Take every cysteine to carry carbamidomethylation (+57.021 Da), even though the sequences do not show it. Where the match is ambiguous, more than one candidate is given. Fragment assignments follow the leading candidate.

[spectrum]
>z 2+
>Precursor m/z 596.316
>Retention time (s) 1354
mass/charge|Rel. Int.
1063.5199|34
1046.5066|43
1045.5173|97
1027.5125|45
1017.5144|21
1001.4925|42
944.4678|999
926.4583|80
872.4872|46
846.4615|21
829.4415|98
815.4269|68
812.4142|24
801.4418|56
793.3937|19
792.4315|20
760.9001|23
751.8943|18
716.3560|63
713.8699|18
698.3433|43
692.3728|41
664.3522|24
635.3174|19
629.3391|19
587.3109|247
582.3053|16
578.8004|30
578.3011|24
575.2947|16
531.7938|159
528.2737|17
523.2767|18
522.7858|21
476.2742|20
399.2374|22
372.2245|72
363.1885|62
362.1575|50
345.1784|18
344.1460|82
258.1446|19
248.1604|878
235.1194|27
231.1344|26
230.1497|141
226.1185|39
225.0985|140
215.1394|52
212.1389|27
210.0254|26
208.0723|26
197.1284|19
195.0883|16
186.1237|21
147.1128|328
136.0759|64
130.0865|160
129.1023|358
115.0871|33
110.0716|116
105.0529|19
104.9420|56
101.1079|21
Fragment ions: 147.1128 -> y1; 248.1604 -> y2; 476.2742 -> y4; 1063.5199 -> y9; 258.1446 -> b2; 587.3109 -> b5; 716.3560 -> b6; 815.4269 -> b7; 944.4678 -> b8; 1045.5173 -> b9; 129.1023 -> y1-H2O; 130.0865 -> y1-NH3; 231.1344 -> y2-NH3; 1046.5066 -> y9-NH3; 698.3433 -> b6-H2O; 926.4583 -> b8-H2O; 1027.5125 -> b9-H2O; 101.1079 -> a1; 230.1497 -> a2; 1017.5144 -> a9
Rank 1: KEELSEVETK (0.90)
Modified residues: none | Chemical formula: C50H86N12O21 | Monoisotopic mass: 1190.6030 Da | Share of listed intensity explained: 67% | Bond coverage: 7 of 9 | Protein: Early endosome antigen 1 (EEA1, Q15075) | Taxon: Homo sapiens

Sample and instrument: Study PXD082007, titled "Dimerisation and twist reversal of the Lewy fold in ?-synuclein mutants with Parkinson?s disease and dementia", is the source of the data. In terms of species, the sample is from Homo sapiens. The sample: material: brain; extract: sarkosyl-insoluble fraction; clinical group: Parkinson's disease; method: label-free LC-MS/MS, Q Exactive Plus. Digestion was done with trypsin. The fragmentation method was HCD.